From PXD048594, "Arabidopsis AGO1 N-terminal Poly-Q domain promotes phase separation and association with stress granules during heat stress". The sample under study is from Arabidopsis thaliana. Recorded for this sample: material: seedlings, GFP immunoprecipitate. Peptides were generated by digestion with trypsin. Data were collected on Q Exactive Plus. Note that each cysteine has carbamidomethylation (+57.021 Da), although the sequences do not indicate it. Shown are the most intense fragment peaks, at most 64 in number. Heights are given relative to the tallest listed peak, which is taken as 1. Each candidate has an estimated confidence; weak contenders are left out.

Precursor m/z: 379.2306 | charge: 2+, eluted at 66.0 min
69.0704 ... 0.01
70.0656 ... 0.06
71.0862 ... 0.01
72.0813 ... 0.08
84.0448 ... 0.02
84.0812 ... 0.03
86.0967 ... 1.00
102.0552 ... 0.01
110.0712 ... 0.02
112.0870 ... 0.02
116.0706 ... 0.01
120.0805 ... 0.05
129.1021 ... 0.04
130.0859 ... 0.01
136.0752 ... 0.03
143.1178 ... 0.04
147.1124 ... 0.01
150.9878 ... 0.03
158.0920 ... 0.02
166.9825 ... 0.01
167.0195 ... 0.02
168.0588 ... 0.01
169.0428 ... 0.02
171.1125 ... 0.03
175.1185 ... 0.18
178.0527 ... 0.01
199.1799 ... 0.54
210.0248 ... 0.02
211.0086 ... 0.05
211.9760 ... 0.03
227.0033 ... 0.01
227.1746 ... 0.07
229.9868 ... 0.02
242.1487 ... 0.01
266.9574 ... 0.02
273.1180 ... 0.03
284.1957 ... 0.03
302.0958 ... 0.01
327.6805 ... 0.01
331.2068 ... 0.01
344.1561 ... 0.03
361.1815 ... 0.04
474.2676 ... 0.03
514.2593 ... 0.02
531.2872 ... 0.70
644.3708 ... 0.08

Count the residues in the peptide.
Residues: 7.

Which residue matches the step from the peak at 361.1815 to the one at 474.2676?
Spacing 113.0861 -> leucine or isoleucine (L/I), residue mass 113.0841.

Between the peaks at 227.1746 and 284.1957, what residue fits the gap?
It works out to 57.0211, which fits glycine (G) (residue mass 57.0215).

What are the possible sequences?
LIGLADR
Reliability: very strong
Also possible: none

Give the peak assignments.
175.12 is y(1) +R | 361.18 is y(3) +AD | 474.27 is y(4) +L | 531.29 is y(5) +G | 644.37 is y(6) +I | 227.17 is b(2) +LI | 284.20 is b(3) +G | 158.09 is y(1)-NH3 | 273.12 is y(2)-NH3 | 344.16 is y(3)-NH3 | 514.26 is y(5)-NH3 | 199.18 is a(2) | 143.12 is internal IG-CO | 171.11 is internal IG | 242.15 is internal GLA | 86.10 is Imm-L/I | 112.09 is Imm-R-NH3

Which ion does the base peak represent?
At m/z 86.0967: Imm-L/I, corresponding to the immonium ion of leucine or isoleucine.